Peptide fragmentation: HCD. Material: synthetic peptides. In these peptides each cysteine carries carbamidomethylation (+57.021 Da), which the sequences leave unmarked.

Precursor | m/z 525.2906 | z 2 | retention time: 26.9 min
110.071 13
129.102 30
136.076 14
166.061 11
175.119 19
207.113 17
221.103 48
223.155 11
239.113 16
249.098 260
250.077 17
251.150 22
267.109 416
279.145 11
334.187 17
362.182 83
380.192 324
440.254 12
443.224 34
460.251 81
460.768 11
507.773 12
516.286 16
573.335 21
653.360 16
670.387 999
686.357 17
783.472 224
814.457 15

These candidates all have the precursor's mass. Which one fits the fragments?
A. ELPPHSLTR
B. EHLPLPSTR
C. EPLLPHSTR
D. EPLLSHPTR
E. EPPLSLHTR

EHLPLPSTR, listed as B. Matched b and y ions per candidate: 2 for A, 8 for B, 2 for C, 2 for D and 2 for E.

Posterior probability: 0.99
Interpreted peaks: 110.071 (immonium H), 175.119 (y1), 223.155 (int HL-CO), 239.113 (a2), 249.098 (b2-H2O), 251.150 (int HL), 267.109 (b2), 362.182 (b3-H2O), 380.192 (b3), 443.224 (y4-NH3), 460.251 (y4), 460.768 (y8^2), 516.286 (precursor-H2O^2), 573.335 (y5), 653.360 (y6-NH3), 670.387 (y6), 783.472 (y7)